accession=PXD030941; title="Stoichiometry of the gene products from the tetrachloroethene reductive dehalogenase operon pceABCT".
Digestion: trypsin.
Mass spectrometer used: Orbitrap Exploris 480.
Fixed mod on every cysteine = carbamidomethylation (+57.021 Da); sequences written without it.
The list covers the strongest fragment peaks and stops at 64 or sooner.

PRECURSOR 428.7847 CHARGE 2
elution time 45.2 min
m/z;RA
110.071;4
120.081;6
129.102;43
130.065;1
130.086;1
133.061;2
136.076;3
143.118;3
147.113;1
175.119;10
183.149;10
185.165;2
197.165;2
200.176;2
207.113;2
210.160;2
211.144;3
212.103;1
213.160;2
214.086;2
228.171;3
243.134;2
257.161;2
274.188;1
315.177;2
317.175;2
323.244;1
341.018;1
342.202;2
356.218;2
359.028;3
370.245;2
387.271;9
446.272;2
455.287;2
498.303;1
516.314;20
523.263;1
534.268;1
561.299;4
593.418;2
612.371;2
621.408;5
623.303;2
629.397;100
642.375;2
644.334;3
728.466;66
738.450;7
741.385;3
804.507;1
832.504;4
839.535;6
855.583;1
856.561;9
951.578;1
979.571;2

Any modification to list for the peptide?
No.

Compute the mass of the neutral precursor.
Neutral mass: 855.555 Da; formula: (m/z − 1.00728) × 2.

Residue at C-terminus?
Arginine [R].

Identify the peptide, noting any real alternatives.
1. KVIELVR, probability 0.99

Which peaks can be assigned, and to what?
y1 (175.119) | int VI-CO (185.165) | a2 (200.176) | b2-H2O (210.160) | b2-NH3 (211.144) | int VI (213.160) | b2 (228.171) | int IE (243.134) | y2-NH3 (257.161) | y2 (274.188) | b3-H2O (323.244) | int VIE (342.202) | int IEL (356.218) | y3-NH3 (370.245) | y3 (387.271) | int VIEL (455.287) | y4-H2O (498.303) | y4 (516.314) | y5-NH3 (612.371) | y5 (629.397) | y6 (728.466) | prec (856.561)

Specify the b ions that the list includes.
b2.